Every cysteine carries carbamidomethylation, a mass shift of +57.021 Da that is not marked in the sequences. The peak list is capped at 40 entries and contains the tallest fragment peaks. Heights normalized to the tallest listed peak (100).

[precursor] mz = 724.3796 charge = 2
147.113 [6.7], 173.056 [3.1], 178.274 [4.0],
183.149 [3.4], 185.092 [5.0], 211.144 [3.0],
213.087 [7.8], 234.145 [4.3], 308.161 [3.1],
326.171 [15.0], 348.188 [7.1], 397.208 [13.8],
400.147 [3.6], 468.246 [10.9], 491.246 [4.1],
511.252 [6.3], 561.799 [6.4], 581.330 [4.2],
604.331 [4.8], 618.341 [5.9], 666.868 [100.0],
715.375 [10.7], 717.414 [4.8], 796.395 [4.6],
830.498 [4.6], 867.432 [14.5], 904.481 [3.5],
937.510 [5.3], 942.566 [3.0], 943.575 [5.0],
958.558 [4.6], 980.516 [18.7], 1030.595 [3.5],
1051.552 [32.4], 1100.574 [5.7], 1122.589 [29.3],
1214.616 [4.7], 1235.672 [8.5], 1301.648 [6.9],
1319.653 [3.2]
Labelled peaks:
y1+	147.113
y2+	234.145
y4+	348.188
y5+	511.252
y7+	796.395
y8+	867.432
y9+	980.516
y10+	1051.552
y11+	1122.589
y11++	561.799
y12+	1235.672
y12++	618.341
y13++	666.868
b2+	213.087
b3+	326.171
b4+	397.208
b5+	468.246
b6+	581.330
b9+	937.510
b10+	1100.574
b12+	1214.616
b13+	1301.648
b3-H2O+	308.161
a2+	185.092
precursor-H2O++	715.375
internal PL-CO	183.149
internal PL	211.144
Best match: DPLAALAREYGGSK (prob. 99%)
PTMs: none; Elemental formula: C63H102N18O21; Calculated mass: 1446.7467 Da; Precursor mass error: -1.4 ppm; Bonds covered: 11 of 13; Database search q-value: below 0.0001

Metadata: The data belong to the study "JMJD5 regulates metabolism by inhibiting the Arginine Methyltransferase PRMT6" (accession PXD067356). Species in the dataset: Homo sapiens and Mus musculus. Recorded for this sample: genotype: JMJD5 wild type. Protein digestion was performed with trypsin. Spectra from Orbitrap Fusion Lumos, fragmentation method HCD.